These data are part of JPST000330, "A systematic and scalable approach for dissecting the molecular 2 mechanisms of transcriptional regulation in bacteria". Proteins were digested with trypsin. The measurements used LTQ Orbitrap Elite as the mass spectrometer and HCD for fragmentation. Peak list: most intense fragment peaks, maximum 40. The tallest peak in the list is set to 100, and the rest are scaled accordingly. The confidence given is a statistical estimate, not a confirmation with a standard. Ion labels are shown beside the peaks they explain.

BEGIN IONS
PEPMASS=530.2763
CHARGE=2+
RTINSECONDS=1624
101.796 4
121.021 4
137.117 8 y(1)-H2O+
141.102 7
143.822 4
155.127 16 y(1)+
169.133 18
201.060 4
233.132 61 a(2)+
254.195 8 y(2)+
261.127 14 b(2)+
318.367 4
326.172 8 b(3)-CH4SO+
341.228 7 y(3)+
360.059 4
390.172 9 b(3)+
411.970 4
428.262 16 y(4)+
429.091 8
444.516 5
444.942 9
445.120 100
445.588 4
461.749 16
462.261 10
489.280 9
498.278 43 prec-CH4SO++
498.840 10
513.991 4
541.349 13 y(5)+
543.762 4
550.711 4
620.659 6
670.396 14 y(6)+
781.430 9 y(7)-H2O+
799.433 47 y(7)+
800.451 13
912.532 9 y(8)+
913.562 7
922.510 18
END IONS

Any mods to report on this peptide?
Yes. To report: oxidation on M1 and a heavy SILAC label on K9.

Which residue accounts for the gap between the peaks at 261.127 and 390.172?
The gap is 129.045, which matches glutamate (E), residue mass 129.043.

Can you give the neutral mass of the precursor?
1058.538 Da, i.e. (m/z − 1.00728) × 2.

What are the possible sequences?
{"M(+15.99)LEEISSVK(+8.01)": 0.99}

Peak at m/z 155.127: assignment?
For m/z 155.127, the assignment is y(1)+: the last residue (K), charge 1+.

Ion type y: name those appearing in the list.
y1, y2, y3, y4, y5, y6, y7 and y8.

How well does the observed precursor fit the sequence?
The calculated m/z equals 530.2777; accordingly, the error equals -2.7 ppm.